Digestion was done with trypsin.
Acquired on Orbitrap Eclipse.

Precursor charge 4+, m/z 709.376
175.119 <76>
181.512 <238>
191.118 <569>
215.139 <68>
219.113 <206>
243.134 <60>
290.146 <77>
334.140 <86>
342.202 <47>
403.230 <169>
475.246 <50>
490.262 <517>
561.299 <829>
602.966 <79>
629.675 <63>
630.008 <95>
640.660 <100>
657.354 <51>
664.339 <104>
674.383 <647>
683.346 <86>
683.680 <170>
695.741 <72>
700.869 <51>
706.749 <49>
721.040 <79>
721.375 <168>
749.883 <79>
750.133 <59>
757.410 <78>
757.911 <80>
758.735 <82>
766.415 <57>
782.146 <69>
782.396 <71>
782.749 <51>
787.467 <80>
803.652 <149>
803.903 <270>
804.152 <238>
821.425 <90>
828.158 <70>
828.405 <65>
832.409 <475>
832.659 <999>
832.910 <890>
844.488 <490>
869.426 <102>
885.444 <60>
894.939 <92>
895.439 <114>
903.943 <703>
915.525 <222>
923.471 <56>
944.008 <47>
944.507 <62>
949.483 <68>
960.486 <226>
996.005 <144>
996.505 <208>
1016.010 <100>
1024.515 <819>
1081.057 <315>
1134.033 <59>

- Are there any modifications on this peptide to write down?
  Yes. To report: carbamidomethylation on C16.

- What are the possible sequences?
  ELVLGPAHRDTAASLC(+57.02)DLAGLLASLDR
Confidence in the match: confident

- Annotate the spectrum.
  {"y1": 175.12, "y2": 290.15, "y3": 403.23, "y4": 490.26, "y5": 561.30, "y6": 674.38, "y7": 787.47, "y8": 844.49, "y9": 915.53, "b2": 243.13, "b3": 342.20, "b15^2": 766.42, "b17^2": 903.94, "b17^3": 602.97, "b18^2": 960.49, "b18^3": 640.66, "b19^2": 996.01, "b19^3": 664.34, "b20^2": 1024.52, "b20^3": 683.35, "b21^2": 1081.06, "b21^3": 721.04, "b22^3": 758.74, "y6-NH3": 657.35, "b14-H2O^2": 700.87, "b15-H2O^2": 757.41, "b17-H2O^2": 894.94, "b17-NH3^2": 895.44, "b20-NH3^2": 1016.01, "a2": 215.14, "b20^3 13C": 683.68, "b21^3 13C": 721.38, "b15-H2O^2 13C": 757.91, "b19^2 13C": 996.51}

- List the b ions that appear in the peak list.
  b2, b3, b15, b17, b18, b19, b20, b21 and b22.